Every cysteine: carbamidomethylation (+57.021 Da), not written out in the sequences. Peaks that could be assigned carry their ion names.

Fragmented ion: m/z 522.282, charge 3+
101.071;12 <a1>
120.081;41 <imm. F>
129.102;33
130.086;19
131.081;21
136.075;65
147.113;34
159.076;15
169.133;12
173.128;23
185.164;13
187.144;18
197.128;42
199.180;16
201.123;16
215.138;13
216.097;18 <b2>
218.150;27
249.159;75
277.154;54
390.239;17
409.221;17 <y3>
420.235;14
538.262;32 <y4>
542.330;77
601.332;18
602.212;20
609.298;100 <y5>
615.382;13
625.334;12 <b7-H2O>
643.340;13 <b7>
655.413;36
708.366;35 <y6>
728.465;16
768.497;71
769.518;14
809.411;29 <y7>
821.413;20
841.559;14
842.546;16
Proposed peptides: {"QSVALSGLTVAESFR": "99%"}
Formula: C68H113N19O23
Bonds covered: 7 of 14
Taxon: Bacteroides intestinalis
Probable co-eluting peptide: YLIIPLAGGK, charge 2, m/z 522.83; its peaks: y1 147.113, b2 277.154, b3 390.239, y6 542.330, y7 655.413, y8 768.497

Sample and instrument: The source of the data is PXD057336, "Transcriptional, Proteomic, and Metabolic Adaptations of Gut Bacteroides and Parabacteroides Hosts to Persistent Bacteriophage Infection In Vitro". Cleavage enzyme: trypsin. Measured on Orbitrap Exploris 480 (HCD).